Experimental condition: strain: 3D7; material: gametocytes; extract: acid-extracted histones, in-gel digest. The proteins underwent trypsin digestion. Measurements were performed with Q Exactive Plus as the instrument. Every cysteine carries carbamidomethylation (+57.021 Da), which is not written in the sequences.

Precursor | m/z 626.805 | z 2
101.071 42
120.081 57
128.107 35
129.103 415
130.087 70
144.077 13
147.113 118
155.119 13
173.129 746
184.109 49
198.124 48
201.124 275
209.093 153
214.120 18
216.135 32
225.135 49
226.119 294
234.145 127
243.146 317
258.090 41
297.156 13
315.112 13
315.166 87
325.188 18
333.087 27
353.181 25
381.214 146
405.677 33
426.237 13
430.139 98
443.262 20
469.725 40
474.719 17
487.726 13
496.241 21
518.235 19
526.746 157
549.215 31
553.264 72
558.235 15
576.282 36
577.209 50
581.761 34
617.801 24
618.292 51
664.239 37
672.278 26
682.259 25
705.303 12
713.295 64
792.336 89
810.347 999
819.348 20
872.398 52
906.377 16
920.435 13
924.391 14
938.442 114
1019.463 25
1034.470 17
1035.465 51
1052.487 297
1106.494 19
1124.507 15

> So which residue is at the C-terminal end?
K (lysine).

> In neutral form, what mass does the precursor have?
A neutral mass of 1251.595 Da follows from (m/z − 1.00728) × 2.

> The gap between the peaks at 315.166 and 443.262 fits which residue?
The distance between the peaks is 128.096, which fits the residue mass of lysine (K), 128.095.

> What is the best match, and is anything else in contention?
TVNKPCGDFSK (almost certain, 99%)

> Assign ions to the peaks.
120.081,imm F
129.103,y1-18
130.087,y1-17
147.113,y1
173.129,a2
201.124,b2
214.120,internal-VN
216.135,y2-18
234.145,y2
243.146,internal-NK
258.090,internal-PC
297.156,b3-18
315.112,internal-PCG
315.166,b3
333.087,internal-CGD
381.214,y3
405.677,y7^2
426.237,b4-17
430.139,internal-PCGD
443.262,b4
469.725,y8^2
496.241,y4
518.235,y9-17^2
526.746,y9^2
553.264,y5
576.282,y10^2
577.209,internal-PCGDF
617.801,precursor-18^2
618.292,precursor-17^2
664.239,internal-PCGDFS
713.295,y6
792.336,y7-18
810.347,y7
872.398,b8
920.435,y8-18
938.442,y8
1019.463,b9
1034.470,y9-18
1035.465,y9-17
1052.487,y9
1106.494,b10

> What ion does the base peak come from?
The m/z 810.347 peak is y7, meaning the last 7 residues (PCGDFSK), charge 1+.

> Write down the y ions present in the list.
y1, y2, y3, y4, y5, y6, y7, y8, y9 and y10.

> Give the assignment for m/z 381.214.
Ion y3 is the peak at m/z 381.214: the last 3 residues (FSK), charge 1+.